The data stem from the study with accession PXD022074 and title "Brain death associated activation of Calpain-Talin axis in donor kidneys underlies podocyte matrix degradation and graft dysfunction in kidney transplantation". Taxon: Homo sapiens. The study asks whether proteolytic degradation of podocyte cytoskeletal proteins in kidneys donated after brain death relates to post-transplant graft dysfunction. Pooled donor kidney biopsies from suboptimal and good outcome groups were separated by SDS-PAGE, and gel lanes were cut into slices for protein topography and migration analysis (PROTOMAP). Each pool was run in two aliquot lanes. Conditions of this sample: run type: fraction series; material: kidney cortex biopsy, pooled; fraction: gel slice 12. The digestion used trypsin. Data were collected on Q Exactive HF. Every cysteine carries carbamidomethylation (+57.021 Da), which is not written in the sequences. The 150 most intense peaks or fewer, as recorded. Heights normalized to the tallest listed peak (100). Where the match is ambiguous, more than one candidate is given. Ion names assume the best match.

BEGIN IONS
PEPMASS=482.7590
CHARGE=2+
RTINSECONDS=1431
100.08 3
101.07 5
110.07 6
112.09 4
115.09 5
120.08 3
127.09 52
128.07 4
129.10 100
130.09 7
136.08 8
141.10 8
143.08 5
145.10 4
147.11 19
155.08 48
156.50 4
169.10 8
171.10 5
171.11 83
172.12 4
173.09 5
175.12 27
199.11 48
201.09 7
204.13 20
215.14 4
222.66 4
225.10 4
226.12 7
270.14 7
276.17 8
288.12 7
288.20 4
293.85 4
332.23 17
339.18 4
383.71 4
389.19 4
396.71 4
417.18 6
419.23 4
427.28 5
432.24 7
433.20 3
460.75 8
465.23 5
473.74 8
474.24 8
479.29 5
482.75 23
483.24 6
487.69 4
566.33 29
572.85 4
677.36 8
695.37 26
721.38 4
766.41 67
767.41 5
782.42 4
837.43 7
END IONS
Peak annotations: a1 100.08, AA-CO internal 115.09, F immonium 120.08, b1 128.07, y1-H2O 129.10, y1-NH3 130.09, AA internal 143.08, y1 147.11, a2 171.11, a2 13C 172.12, AE-CO internal 173.09, b2 199.11, AE internal 201.09, y2 204.13, b3 270.14, FK internal 276.17, AES internal 288.12, y3 332.23, y6-H2O^2 339.18, y7^2 383.71, y8^2 419.23, parent-H2O^2 473.74, parent-NH3^2 474.24, y4 479.29, parent^2 482.75, y5 566.33, y6-H2O 677.36, y6 695.37, y7 766.41, y7 13C 767.41, y8 837.43
Best candidate: (+26)-TAAESFKGK
Match probability: 75%
Competing matches: something else (prob. 25%)
Observed mass: 963.503 Da